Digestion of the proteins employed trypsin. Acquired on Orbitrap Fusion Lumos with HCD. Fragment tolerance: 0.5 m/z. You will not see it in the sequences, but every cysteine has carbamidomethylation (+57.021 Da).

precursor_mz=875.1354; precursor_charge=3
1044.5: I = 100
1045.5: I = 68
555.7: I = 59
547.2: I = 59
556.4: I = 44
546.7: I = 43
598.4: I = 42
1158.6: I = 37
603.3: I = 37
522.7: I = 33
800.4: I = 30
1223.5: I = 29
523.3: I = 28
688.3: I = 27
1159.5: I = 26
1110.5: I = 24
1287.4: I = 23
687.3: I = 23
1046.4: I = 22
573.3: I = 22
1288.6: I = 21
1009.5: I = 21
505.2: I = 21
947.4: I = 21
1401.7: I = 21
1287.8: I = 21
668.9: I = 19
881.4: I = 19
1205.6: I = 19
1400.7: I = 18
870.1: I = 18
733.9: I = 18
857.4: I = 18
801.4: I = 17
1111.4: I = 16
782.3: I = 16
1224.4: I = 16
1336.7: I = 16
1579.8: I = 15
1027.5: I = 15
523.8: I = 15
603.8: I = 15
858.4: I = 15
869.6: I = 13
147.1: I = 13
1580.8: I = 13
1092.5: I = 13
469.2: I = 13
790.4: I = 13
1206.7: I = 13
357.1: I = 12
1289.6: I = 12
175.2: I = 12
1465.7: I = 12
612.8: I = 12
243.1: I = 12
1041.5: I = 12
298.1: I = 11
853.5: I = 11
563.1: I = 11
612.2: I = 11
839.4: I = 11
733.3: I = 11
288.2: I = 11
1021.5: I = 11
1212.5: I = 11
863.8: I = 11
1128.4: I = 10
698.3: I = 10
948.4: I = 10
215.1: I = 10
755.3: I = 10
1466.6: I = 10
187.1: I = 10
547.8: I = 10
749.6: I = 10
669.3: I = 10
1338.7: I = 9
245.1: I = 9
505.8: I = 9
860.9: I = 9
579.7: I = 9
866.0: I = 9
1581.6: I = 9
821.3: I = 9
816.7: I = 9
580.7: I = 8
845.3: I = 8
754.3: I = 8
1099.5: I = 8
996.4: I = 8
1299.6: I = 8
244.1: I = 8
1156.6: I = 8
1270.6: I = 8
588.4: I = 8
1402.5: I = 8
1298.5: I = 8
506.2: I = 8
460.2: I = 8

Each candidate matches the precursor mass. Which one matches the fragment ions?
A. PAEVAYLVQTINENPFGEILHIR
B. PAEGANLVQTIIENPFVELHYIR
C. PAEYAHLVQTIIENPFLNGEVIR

Choose C, PAEYAHLVQTIIENPFLNGEVIR.

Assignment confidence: 99%
Peaks accounted for:
  175.2 y1+
  288.2 y2+
  298.1 b3+
  505.2 b9++
  522.7 y9++
  555.7 b10++
  573.3 y5+
  579.7 y10++
  603.3 b11-H2O++
  612.8 b11++
  668.9 b12++
  687.3 y6+
  733.9 b13++
  754.3 a7+
  782.3 b7+
  790.4 b14++
  800.4 y7+
  801.4 y7+ M+1
  881.4 b8+
  947.4 y8+
  948.4 y8+ M+1
  1009.5 b9+
  1027.5 y9-NH3+
  1044.5 y9+
  1045.5 y9+ M+1
  1092.5 b10-H2O+
  1110.5 b10+
  1111.4 b10+ M+1
  1158.6 y10+
  1159.5 y10+ M+1
  1205.6 b11-H2O+
  1206.7 b11-H2O+ M+1
  1270.6 y11-NH3+
  1336.7 b12+
  1400.7 y12+
  1465.7 b13+
  1466.6 b13+ M+1
  1579.8 b14+
  1580.8 b14+ M+1